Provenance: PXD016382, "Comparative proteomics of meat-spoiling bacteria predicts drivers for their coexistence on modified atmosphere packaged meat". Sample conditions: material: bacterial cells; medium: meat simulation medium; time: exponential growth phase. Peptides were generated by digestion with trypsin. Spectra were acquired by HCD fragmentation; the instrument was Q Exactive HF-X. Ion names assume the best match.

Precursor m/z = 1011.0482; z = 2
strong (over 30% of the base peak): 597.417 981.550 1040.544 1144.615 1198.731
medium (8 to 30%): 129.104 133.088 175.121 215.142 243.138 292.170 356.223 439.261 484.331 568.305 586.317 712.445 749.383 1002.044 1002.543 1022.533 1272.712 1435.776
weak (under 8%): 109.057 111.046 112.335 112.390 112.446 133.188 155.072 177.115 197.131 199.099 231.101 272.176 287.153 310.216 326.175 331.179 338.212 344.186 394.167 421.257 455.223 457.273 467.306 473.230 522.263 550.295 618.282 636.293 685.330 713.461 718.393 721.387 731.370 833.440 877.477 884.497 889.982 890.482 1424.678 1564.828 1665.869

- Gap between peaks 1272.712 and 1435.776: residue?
  A gap of 163.064 fits tyrosine (Y), residue mass 163.063.

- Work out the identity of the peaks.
  y1 at 175.121; int. PV at 197.131; a2 at 215.142; int. TE at 231.101; b2 at 243.138; int. YK at 292.170; int. IPV at 310.216; int. DIP at 326.175; b3-H2O at 338.212; int. LTE at 344.186; b3 at 356.223; int. TEY at 394.167; b4-H2O at 439.261; b4 at 457.273; y4-NH3 at 467.306; y4 at 484.331; int. TEYK at 522.263; b5-H2O at 568.305; b5 at 586.317; y5 at 597.417; y6 at 712.445; y12^2 at 718.393; a6 at 721.387; b6-H2O at 731.370; b6 at 749.383; y14^2 at 833.440; b7 at 877.477; y8 at 884.497; y15^2 at 889.982; y15^2+i at 890.482; y9 at 981.550; parent-H2O^2 at 1002.044; parent-NH3^2 at 1002.543; b8-H2O at 1022.533; b8 at 1040.544; y10 at 1144.615; y11 at 1272.712; b12 at 1424.678; y12 at 1435.776; y13 at 1564.828; y14 at 1665.869

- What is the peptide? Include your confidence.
  1) ELLTEYKYPGDDIPVIR: secure

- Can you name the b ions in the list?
  b2, b3, b4, b5, b6, b7, b8 and b12.

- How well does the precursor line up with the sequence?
  The mass error is +14.9 ppm, as the calculated m/z is 1011.0331.

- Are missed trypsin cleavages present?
  Cleavage did not occur after K7; the total is 1.

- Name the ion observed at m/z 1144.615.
  Ion y10 is the peak at m/z 1144.615: the last 10 residues (YPGDDIPVIR), charge 1+.